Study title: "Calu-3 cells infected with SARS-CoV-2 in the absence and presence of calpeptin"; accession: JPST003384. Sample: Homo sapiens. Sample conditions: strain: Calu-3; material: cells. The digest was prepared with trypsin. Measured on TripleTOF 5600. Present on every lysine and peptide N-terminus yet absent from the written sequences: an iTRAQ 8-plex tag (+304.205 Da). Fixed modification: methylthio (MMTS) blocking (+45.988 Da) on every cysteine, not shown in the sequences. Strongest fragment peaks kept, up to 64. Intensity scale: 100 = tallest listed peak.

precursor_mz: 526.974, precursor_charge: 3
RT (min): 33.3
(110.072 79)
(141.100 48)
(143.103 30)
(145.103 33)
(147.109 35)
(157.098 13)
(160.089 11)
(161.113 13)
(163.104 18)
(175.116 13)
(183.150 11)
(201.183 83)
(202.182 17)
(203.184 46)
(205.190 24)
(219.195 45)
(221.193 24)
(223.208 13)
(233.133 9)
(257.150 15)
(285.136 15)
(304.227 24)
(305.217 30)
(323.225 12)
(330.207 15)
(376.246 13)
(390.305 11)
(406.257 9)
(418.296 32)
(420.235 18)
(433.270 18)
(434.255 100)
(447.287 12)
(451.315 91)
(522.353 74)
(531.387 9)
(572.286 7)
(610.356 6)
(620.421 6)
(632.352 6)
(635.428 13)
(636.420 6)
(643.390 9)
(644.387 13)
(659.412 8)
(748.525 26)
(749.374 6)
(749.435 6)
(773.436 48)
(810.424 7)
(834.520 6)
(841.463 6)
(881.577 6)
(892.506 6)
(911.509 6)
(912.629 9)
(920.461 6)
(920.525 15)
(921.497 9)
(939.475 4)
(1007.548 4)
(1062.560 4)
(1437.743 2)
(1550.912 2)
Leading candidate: EPLEFHAK
Probability: 98%
Other contenders: none found
Modifications: only the fixed ones
Formula: C59[13C]14H115N17[15N]2O19
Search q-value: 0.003
Protein's organism: Homo sapiens
Measured neutral mass: 1577.900 Da
Peak identities:
(110.072 79) = Imm-H
(141.100 48) = ?
(143.103 30) = ?
(145.103 33) = ?
(147.109 35) = ?
(157.098 13) = ?
(160.089 11) = ?
(161.113 13) = ?
(163.104 18) = ?
(175.116 13) = ?
(183.150 11) = ?
(201.183 83) = ?
(202.182 17) = ?
(203.184 46) = ?
(205.190 24) = ?
(219.195 45) = ?
(221.193 24) = ?
(223.208 13) = ?
(233.133 9) = ?
(257.150 15) = ?
(285.136 15) = ?
(304.227 24) = ?
(305.217 30) = ?
(323.225 12) = ?
(330.207 15) = y3++
(376.246 13) = ?
(390.305 11) = ?
(406.257 9) = a1
(418.296 32) = ?
(420.235 18) = ?
(433.270 18) = ?
(434.255 100) = b1
(447.287 12) = ?
(451.315 91) = y1
(522.353 74) = y2
(531.387 9) = ?
(572.286 7) = ?
(610.356 6) = ?
(620.421 6) = ?
(632.352 6) = ?
(635.428 13) = ?
(636.420 6) = ?
(643.390 9) = ?
(644.387 13) = b3
(659.412 8) = y3
(748.525 26) = ?
(749.374 6) = ?
(749.435 6) = ?
(773.436 48) = b4
(810.424 7) = ?
(834.520 6) = ?
(841.463 6) = ?
(881.577 6) = ?
(892.506 6) = ?
(911.509 6) = ?
(912.629 9) = ?
(920.461 6) = ?
(920.525 15) = ?
(921.497 9) = ?
(939.475 4) = ?
(1007.548 4) = ?
(1062.560 4) = ?
(1437.743 2) = ?
(1550.912 2) = ?